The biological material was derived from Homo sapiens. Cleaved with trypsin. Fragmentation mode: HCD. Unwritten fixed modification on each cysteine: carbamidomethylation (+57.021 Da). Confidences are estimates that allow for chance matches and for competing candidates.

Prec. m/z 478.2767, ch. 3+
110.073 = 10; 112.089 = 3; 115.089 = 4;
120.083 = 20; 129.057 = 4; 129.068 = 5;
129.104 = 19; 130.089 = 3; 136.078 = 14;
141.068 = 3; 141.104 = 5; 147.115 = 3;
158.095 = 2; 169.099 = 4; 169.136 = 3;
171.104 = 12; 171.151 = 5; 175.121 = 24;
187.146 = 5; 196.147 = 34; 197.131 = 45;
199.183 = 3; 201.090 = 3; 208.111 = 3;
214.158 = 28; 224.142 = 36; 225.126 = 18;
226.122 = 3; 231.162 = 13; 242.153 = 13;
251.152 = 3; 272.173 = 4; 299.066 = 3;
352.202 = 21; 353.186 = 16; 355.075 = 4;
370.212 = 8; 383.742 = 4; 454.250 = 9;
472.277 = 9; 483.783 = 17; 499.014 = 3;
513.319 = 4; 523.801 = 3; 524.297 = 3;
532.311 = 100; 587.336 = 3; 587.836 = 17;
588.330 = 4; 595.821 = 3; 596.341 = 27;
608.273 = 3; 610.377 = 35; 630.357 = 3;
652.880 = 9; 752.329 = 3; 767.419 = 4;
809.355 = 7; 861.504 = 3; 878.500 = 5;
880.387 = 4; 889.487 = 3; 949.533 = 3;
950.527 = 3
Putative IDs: {"QLQPAERPPQLR": "confident"}
Elemental formula: C62H105N21O18; Calculated mass: 1431.7946 Da; Precursor error: +9.5 ppm; Matched intensity: 59%; From protein: Bcl-2-like protein 11 (BCL2L11, O43521); Location: 18-29; Measured neutral mass: 1431.808 Da
Peak annotations: 532.31 (y9^2), 224.14 (b2-18), 610.38 (y5), 214.16 (a2), 596.34 (y10^2), 175.12 (y1), 352.20 (b3-18), 225.13 (b2-17), 483.78 (y8^2), 353.19 (b3-17), 242.15 (b2), 454.25 (internal PAER), 472.28 (prec-18^3), 652.88 (y11^2), 370.21 (b3), 141.10 (internal PA-28), 878.50 (y7-17), 383.74 (y6^2), 169.10 (internal PA), 513.32 (y4), 587.34 (y10-18^2), 201.09 (internal AE), 523.80 (y9-17^2), 226.12 (internal QP), 112.09 (imm(R-17)), 949.53 (y8-17), 158.10 (y1-17)